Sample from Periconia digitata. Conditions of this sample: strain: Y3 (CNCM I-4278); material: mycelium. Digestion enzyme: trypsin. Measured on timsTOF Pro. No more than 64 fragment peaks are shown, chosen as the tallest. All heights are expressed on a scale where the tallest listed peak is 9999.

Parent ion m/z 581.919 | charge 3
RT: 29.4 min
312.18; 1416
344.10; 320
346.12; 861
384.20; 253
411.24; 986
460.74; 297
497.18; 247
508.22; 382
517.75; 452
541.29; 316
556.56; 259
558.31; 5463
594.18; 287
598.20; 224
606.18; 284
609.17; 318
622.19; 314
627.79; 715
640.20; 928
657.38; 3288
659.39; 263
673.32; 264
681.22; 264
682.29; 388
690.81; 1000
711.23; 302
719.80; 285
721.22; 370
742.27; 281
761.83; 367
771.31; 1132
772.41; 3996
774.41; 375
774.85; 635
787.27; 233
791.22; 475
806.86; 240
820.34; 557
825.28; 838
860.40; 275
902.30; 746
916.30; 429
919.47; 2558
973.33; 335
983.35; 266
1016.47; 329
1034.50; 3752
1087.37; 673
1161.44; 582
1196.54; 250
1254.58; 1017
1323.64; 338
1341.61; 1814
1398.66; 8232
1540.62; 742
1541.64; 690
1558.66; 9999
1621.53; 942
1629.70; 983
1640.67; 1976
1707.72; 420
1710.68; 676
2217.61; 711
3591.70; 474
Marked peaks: 312.18 = y2 +HR; 411.24 = y3 +V; 558.31 = y4 +F; 657.38 = y5 +V; 772.41 = y6 +D; 919.47 = y7 +F; 1034.50 = y8 +D; 517.75 = y8²⁺; 1254.58 = y10 +GY; 627.79 = y10²⁺; 1341.61 = y11 +S; 1558.66 = y13 +C[Carbamidomethyl]G; 1629.70 = y14 +A; 346.12 = b3 +NAC[Carbamidomethyl]; 825.28 = b8; 1087.37 = b10 +FD; 541.29 = y4-NH3; 690.81 = y12-H2O²⁺; 1541.64 = y13-NH3; 771.31 = y13-NH3²⁺; 384.20 = internal FVH
Best hit: NAC[Carbamidomethyl]GSGYDFDVFVHR
Match confidence: 99%
Modifications: carbamidomethylation on C3
Formula: C76H106N22O24S
Theoretical neutral mass: 1742.7471 Da
Bonds covered: 12 of 14
From protein: NADH dehydrogenase [ubiquinone] flavoprotein 1, mitochondrial (PDIGIT_LOCUS3753, A0A9W4XJF3)
Organism: Periconia digitata
Observed mass: 1742.735 Da
Residues the ladder does not order: G6-Y7, H14-R15